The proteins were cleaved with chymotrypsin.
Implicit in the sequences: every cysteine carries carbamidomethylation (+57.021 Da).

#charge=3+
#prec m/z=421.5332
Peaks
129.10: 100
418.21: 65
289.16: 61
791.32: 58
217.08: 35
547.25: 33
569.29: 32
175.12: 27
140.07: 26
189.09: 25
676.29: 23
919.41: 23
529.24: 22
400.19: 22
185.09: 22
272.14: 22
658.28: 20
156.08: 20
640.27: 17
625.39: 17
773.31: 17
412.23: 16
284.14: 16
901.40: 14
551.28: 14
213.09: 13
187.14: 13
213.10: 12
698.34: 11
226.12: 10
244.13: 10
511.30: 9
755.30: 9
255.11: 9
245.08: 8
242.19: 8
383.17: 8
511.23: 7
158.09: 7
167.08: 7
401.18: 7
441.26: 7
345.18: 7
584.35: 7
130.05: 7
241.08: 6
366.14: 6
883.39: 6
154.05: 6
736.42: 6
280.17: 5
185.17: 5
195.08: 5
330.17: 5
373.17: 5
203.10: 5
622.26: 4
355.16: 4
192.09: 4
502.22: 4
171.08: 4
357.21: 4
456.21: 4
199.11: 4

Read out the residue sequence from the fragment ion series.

Precursor at m/z 421.5332 and 3+, hence neutral mass 1261.578 Da.

The y-ion series, read from the C-terminus, with a start of 19.018 (water plus a proton):
y1 175.12: +156.10 = R
y2 289.16: +114.04 = N
y3 418.21: +129.05 = E
y4 547.25: +129.04 = E
y5 676.29: +129.04 = E
y6 791.32: +115.03 = D
y7 919.41: +128.09 = K
Delta mass, final y ion to intact peptide (MH+): 343.18 = an open gap

Sequence with mass gaps: [343.18 Da]KDEEENR.

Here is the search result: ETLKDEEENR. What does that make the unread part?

343.18 = ETL (calculated 343.174)
The whole peptide comes to 1261.579 Da, against 1261.578 measured.

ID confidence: 0.99
Peaks accounted for: {"y3": 418.21, "y2": 289.16, "y6": 791.32, "int(DE-CO)": 217.08, "y4": 547.25, "b5-H2O": 569.29, "y1": 175.12, "y5": 676.29, "y7": 919.41, "y4-H2O": 529.24, "y3-H2O": 400.19, "y2-NH3": 272.14, "y5-H2O": 658.28, "y6-H2O": 773.31, "y7-H2O": 901.40, "b2-H2O": 213.09, "b6-H2O": 698.34, "int(KD)": 244.13, "int(DE)": 245.08, "int(LK)": 242.19, "y1-NH3": 158.09, "y3-NH3": 401.18, "int(KDE)": 373.17, "a2": 203.10, "int(KDE-H2O)": 355.16, "int(KDEE)": 502.22, "int(LKD)": 357.21}